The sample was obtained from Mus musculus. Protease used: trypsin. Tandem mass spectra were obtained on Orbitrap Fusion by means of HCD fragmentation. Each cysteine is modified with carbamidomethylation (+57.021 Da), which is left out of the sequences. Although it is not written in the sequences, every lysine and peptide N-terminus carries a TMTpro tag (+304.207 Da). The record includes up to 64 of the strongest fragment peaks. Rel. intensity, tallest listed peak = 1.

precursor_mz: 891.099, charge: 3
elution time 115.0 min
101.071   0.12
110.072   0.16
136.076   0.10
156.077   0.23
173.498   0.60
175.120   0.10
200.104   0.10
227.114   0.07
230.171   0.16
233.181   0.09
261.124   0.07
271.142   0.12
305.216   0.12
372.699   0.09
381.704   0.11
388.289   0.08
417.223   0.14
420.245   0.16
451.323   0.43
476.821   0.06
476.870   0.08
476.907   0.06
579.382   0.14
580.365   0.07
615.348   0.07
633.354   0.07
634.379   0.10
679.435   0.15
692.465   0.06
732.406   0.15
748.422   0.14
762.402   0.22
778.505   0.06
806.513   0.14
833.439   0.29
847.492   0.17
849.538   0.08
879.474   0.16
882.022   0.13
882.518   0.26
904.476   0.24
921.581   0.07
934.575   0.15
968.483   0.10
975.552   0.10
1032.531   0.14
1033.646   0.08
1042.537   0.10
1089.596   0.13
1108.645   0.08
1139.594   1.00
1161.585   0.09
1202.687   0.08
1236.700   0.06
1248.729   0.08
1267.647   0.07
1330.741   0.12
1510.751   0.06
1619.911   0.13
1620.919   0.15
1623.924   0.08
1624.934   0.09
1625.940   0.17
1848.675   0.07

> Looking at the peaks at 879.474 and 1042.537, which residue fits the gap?
The residue matching the gap of 163.063 is tyrosine (Y), residue mass 163.063.

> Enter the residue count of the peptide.
Number of residues: 23.

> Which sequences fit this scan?
GPSSEAAQEGDAQPYFSQSVGVR
Posterior probability: 99%
Alternatives: nothing close

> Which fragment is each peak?
1139.594 -> y10; 833.439 -> b6; 904.476 -> b7; 762.402 -> b5; 879.474 -> y8; 732.406 -> y7; 1032.531 -> b8; 101.071 -> imm(Q); 271.142 -> AAQ internal; 305.216 -> whole tag; 136.076 -> imm(Y); 175.120 -> y1; 1042.537 -> y9; 1161.585 -> b9; 1267.647 -> y11; 633.354 -> b4; 615.348 -> b4-18; 1510.751 -> y14

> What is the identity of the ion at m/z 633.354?
It is b4 at m/z 633.354: the first 4 residues (GPSS), charge 1+.

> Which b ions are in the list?
b4, b5, b6, b7, b8 and b9.